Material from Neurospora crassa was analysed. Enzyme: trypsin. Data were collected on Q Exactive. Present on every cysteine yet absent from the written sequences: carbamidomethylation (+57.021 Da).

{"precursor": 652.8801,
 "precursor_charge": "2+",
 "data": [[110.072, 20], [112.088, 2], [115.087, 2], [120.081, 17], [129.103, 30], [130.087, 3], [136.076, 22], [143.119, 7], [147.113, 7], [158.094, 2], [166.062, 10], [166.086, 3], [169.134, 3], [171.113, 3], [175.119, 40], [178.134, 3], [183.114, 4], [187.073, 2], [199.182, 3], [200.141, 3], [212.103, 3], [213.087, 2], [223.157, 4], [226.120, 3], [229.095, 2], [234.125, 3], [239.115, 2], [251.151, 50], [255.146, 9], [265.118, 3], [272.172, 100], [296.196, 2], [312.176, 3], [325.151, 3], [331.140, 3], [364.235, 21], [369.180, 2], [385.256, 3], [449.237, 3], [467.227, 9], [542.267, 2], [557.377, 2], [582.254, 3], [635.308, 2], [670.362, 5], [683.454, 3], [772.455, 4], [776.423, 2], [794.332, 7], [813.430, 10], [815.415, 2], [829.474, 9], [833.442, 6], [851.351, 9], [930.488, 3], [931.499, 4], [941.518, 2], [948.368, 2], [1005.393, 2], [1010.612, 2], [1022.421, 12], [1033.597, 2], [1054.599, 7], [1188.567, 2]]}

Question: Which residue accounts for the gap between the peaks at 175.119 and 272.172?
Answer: A gap of 97.053 fits proline (P), residue mass 97.053.

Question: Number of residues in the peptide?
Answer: 11 residues.

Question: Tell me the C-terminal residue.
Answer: Arginine, i.e. R.

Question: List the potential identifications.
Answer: IHIKPVVMDPR
Match confidence: 95%

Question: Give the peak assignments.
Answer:
- 110.072: imm(H)
- 112.088: imm(R-NH3)
- 158.094: y1-NH3
- 175.119: y1
- 213.087: int DP
- 223.157: a2
- 251.151: b2
- 255.146: y2-NH3
- 272.172: y2
- 296.196: int PVV
- 364.235: b3
- 385.256: b7-H2O++
- 542.267: int PVVMD
- 813.430: y7
- 941.518: y8
- 1033.597: b9